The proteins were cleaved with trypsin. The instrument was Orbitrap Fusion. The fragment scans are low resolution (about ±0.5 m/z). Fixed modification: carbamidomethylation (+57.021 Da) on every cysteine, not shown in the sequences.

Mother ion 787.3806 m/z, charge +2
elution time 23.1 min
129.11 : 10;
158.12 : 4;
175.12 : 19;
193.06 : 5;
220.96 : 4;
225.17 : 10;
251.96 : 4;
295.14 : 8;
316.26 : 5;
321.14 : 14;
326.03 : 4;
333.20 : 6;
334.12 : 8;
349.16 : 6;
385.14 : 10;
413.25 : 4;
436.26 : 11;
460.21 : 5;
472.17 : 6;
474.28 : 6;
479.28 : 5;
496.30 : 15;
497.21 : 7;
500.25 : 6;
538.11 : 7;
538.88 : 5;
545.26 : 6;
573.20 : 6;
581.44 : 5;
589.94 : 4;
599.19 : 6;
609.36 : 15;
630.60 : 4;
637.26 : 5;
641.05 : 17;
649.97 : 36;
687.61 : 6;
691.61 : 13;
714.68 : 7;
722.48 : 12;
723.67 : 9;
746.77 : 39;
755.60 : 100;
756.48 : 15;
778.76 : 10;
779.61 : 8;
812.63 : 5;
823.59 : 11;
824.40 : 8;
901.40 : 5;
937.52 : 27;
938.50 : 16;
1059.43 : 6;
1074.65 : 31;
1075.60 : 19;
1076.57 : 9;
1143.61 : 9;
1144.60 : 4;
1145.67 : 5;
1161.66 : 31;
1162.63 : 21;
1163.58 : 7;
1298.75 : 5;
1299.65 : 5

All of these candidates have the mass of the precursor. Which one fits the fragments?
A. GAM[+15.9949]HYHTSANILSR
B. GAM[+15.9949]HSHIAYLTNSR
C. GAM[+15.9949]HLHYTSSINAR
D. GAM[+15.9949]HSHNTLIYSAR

Answer D: GAM[+15.9949]HSHNTLIYSAR.

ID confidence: confident
Annotated peaks: 129.11 is b2+ | 158.12 is y1-NH3+ | 175.12 is y1+ | 316.26 is y3-NH3+ | 333.20 is y3+ | 385.14 is a4+ | 413.25 is b4+ | 472.17 is a5+ | 479.28 is y4-NH3+ | 496.30 is y4+ | 500.25 is b5+ | 581.44 is y10++ | 609.36 is y5+ | 637.26 is b6+ | 641.05 is y11-H2O++ | 649.97 is y11++ | 722.48 is y6+ | 778.76 is parent-H2O++ | 823.59 is y7+ | 937.52 is y8+ | 938.50 is y8+ 13C | 1074.65 is y9+ | 1075.60 is y9+ 13C | 1143.61 is y10-H2O+ | 1161.66 is y10+ | 1162.63 is y10+ 13C | 1298.75 is y11+ | 1299.65 is y11+ 13C